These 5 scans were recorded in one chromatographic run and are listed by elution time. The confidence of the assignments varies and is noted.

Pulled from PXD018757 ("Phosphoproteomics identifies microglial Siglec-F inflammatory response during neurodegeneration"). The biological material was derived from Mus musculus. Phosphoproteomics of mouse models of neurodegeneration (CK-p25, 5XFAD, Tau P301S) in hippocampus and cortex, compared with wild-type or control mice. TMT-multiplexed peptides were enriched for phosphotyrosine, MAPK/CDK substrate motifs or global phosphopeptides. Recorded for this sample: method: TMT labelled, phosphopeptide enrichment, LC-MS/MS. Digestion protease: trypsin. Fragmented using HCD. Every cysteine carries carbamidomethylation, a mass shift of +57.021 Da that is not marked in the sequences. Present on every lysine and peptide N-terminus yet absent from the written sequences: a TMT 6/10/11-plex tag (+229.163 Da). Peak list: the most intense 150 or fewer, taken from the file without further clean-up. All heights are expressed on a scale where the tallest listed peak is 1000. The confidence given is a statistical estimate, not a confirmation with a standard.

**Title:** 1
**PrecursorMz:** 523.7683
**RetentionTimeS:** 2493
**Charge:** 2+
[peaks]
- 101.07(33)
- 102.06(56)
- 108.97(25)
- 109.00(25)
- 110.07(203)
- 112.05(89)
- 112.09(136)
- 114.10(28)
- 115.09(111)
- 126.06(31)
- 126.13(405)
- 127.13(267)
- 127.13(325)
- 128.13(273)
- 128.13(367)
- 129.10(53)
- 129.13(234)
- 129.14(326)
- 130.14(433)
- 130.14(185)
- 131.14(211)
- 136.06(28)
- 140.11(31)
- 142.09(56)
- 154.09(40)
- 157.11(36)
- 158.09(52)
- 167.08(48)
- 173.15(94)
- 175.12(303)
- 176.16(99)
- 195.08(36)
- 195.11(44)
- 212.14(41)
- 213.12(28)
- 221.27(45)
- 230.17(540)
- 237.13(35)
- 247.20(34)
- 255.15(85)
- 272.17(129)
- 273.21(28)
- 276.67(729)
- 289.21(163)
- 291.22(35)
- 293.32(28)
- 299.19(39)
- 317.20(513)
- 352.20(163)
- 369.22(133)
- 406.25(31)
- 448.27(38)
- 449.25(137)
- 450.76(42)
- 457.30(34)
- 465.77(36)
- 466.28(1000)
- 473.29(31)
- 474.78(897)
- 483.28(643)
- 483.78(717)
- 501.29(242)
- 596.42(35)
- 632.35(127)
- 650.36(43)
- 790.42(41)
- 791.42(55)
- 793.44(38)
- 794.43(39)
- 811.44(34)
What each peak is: y1 +R (175.12), y2 +P (272.17), y3 +P (369.22), y4 +P (466.28), b1 +S (317.20), y1-H2O (157.11), y1-NH3 (158.09), y2-NH3 (255.15), y3-NH3 (352.20), y4-H2O (448.27), y4-NH3 (449.25), y6-H3PO4 (632.35), b3-H3PO4 (483.28), a1 (289.21), parent-H3PO4++ (474.78), internal-PP (195.11), immonium R-NH3 (112.09), intact tag (230.17), tag reporter (126.13), tag reporter (127.13), tag reporter (127.13), tag reporter (128.13), tag reporter (128.13), tag reporter (129.13), tag reporter (129.14), tag reporter (130.14), tag reporter (130.14), tag reporter (131.14)
Possible sequences:
* SPS[Phospho]PPPR [high]

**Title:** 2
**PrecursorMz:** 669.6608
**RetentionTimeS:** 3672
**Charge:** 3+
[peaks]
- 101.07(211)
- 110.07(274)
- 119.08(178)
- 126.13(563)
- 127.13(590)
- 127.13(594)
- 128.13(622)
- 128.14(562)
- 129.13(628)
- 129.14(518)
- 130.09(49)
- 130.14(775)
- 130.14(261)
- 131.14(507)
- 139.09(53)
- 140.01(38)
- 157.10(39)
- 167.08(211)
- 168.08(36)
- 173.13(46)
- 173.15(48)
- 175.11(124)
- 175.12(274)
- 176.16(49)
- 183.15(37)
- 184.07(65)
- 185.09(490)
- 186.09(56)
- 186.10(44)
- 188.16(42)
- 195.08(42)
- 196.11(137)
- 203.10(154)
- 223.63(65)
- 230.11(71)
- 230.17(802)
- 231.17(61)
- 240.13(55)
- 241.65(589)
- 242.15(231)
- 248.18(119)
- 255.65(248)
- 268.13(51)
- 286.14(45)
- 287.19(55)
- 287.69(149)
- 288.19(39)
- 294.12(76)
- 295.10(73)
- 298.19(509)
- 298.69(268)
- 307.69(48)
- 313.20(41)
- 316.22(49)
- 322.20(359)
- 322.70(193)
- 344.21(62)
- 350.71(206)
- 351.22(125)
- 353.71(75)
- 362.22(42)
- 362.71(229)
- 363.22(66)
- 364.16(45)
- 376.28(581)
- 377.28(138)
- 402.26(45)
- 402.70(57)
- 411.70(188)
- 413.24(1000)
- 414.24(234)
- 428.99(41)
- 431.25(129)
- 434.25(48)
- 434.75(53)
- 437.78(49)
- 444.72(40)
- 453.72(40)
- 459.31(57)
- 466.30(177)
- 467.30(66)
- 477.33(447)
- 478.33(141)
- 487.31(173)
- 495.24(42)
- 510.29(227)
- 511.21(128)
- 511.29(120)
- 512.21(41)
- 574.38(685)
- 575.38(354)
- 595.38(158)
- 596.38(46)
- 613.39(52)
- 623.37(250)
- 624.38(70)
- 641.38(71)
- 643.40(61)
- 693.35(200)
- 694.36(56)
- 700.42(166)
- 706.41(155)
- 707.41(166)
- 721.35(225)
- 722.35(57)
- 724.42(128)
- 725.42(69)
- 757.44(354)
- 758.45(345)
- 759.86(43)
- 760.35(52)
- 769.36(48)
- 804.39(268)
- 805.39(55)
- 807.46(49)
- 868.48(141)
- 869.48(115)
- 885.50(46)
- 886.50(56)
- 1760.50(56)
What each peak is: y1 +K (376.28), y2 +T (477.33), y3 +P (574.38), y3++ (287.69), b1 +G (287.19), b2 +G (344.21), b3 +S[Phospho] (511.21), b5 +PL (721.35), y2-H2O (459.31), y4-H3PO4 (643.40), y4-H3PO4++ (322.20), y5-H3PO4 (700.42), y5-H3PO4++ (350.71), y6-H3PO4 (757.44), y7-H3PO4 (885.50), b3-H3PO4 (413.24), b4-H3PO4 (510.29), b5-H3PO4 (623.37), b6-H3PO4 (724.42), b6-H2O (804.39), a2 (316.22), a5 (693.35), internal-TT-CO (175.11), internal-TT-H2O (185.09), internal-QG (186.09), internal-TT (203.10), internal-TQ (230.11), immonium Q (101.07), intact tag (230.17), tag reporter (126.13), tag reporter (127.13), tag reporter (127.13), tag reporter (128.13), tag reporter (128.14), tag reporter (129.13), tag reporter (129.14), tag reporter (130.14), tag reporter (130.14), tag reporter (131.14), internal-TT-H2O iso1 (186.10), intact tag iso1 (231.17), y3++ iso1 (288.19), y4-H3PO4++ iso1 (322.70), y5-H3PO4++ iso1 (351.22), y1 iso1 (377.28), b3-H3PO4 iso1 (414.24), y2 iso1 (478.33), b4-H3PO4 iso1 (511.29), b3 iso1 (512.21), y3 iso1 (575.38), b5-H3PO4 iso1 (624.38), a5 iso1 (694.36), b5 iso1 (722.35), b6-H3PO4 iso1 (725.42), y6-H3PO4 iso1 (758.45), b6-H2O iso1 (805.39)
Possible sequences:
* GGS[Phospho]PLTTTQGGS[Phospho]PTK [very high]

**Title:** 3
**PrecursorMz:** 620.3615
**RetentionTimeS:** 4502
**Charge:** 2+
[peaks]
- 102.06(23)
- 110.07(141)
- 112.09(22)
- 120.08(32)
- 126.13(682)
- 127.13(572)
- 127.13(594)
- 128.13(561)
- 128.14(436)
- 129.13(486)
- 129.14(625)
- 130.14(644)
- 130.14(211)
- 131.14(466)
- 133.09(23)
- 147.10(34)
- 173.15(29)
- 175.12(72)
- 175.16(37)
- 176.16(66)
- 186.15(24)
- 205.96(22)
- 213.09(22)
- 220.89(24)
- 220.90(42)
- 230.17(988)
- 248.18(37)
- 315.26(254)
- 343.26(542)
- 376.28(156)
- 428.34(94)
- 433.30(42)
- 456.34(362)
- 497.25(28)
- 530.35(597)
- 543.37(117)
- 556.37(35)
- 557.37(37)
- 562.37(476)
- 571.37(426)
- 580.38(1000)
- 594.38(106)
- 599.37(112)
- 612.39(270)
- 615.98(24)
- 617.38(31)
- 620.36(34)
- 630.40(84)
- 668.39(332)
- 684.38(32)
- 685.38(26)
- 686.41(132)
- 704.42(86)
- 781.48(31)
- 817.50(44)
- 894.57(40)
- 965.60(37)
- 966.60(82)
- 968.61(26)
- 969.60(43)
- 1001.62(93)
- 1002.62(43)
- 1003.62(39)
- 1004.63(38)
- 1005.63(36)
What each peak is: y1 +K (376.28), y2 +G (433.30), y3 +P (530.35), b1 +L (343.26), b2 +L (456.34), b3 +S (543.37), y4-H3PO4 (599.37), y5-H3PO4 (686.41), b4-H3PO4 (612.39), a1 (315.26), a2 (428.34), parent-H3PO4++ (571.37), parent++ (620.36), intact tag (230.17), tag reporter (126.13), tag reporter (127.13), tag reporter (127.13), tag reporter (128.13), tag reporter (128.14), tag reporter (129.13), tag reporter (129.14), tag reporter (130.14), tag reporter (130.14), tag reporter (131.14)
Possible sequences:
* LLSS[Phospho]PGK [very high]

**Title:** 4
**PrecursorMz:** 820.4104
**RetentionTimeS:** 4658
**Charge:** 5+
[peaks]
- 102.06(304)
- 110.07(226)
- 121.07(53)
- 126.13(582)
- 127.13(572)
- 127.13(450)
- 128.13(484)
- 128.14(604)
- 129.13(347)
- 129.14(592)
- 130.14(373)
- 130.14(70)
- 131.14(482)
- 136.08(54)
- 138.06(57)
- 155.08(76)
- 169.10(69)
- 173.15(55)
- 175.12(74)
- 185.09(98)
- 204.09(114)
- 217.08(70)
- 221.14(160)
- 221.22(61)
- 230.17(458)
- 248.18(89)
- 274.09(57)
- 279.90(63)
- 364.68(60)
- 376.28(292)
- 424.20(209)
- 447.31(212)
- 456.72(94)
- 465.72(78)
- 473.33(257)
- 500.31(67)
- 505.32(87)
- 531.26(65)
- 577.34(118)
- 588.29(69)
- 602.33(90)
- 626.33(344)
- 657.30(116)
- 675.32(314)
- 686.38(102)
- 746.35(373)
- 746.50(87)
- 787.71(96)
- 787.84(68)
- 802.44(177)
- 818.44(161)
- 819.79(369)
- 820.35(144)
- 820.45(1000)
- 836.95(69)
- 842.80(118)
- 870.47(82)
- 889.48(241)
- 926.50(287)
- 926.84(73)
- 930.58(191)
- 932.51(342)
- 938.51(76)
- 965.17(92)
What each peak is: y1 +K (376.28), y2 +E (505.32), y5 +PSE (818.44), y6 +A (889.48), y21+++ (938.51), b3 +EGD (531.26), b4 +G (588.29), b5 +S (675.32), b6 +A (746.35), b5-H2O (657.30), immonium E (102.06), intact tag (230.17), tag reporter (126.13), tag reporter (127.13), tag reporter (127.13), tag reporter (128.13), tag reporter (128.14), tag reporter (129.13), tag reporter (129.14), tag reporter (130.14), tag reporter (130.14), tag reporter (131.14)
Possible sequences:
* EGDGSATT[Phospho]DAAPATSPKAEEPSKAGDAPSEEK [very low]
* EGDGSATTDAAPATS[Phospho]PKAEEPSKAGDAPSEEK [very low]
* EGDGSAT[Phospho]TDAAPATSPKAEEPSKAGDAPSEEK [very low]
* EGDGSATTDAAPATSPKAEEPS[Phospho]KAGDAPSEEK [very low]
Same sequence; the site is what is uncertain.

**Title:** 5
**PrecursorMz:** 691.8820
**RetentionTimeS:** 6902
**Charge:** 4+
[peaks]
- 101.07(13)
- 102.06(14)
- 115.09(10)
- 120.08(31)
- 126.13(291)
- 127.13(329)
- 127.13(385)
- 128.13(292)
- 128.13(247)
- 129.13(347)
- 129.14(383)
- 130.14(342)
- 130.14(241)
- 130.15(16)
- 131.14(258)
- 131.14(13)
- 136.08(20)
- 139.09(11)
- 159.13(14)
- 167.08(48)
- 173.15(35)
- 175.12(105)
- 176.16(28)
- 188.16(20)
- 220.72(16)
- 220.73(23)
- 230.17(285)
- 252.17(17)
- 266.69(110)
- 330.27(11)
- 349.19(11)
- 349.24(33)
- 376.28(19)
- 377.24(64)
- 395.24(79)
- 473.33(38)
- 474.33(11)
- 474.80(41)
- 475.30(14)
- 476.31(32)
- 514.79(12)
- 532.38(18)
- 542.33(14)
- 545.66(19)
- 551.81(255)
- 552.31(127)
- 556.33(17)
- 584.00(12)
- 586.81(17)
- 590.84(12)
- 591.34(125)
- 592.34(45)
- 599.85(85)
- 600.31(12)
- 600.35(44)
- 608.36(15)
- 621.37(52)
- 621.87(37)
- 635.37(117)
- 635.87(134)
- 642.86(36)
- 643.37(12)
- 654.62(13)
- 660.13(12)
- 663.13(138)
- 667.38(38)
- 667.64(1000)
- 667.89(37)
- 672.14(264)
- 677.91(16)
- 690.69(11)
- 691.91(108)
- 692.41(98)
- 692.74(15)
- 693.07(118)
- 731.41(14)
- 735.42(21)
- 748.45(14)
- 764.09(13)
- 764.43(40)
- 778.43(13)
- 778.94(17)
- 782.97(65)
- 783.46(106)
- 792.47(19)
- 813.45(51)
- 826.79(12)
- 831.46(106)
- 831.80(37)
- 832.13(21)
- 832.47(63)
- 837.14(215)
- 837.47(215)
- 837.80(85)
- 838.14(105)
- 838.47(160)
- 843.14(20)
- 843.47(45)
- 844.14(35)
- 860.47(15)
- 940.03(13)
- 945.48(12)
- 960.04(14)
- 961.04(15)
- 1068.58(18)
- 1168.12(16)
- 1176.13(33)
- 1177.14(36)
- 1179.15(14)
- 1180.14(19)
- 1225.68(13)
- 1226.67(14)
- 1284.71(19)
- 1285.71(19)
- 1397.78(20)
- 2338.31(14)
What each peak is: y1 +R (175.12), y2 +K (532.38), y2++ (266.69), y4++ +QE (395.24), y7++ +PSE (551.81), b1 +F (377.24), b2 +V (476.31), b3 +D (591.34), b4++ +K (474.80), b5++ +Y (556.33), b6++ +S (599.85), b7++ +A (635.37), b9++ +LL (748.45), y9-H3PO4 (1284.71), y9-H3PO4++ (642.86), y12-H3PO4++ (778.43), b6-H2O++ (590.84), b10-H3PO4++ (782.97), a1 (349.24), parent-H3PO4++++ (667.38), internal-KYS (608.36), internal-VDKY (735.42), immonium Q (101.07), immonium E (102.06), immonium F (120.08), immonium Y (136.08), intact tag (230.17), tag reporter (126.13), tag reporter (127.13), tag reporter (127.13), tag reporter (128.13), tag reporter (128.13), tag reporter (129.13), tag reporter (129.14), tag reporter (130.14), tag reporter (130.14), tag reporter (130.15), tag reporter (131.14), tag reporter (131.14), b4++ iso1 (475.30), y7++ iso1 (552.31), b3 iso1 (592.34), b6++ iso1 (600.35), b7++ iso1 (635.87), y9-H3PO4++ iso1 (643.37), y12-H3PO4++ iso1 (778.94), b10-H3PO4++ iso1 (783.46), y9-H3PO4 iso1 (1285.71)
Possible sequences:
* FVDKYSALLS[Phospho]PSEQEKR [very high]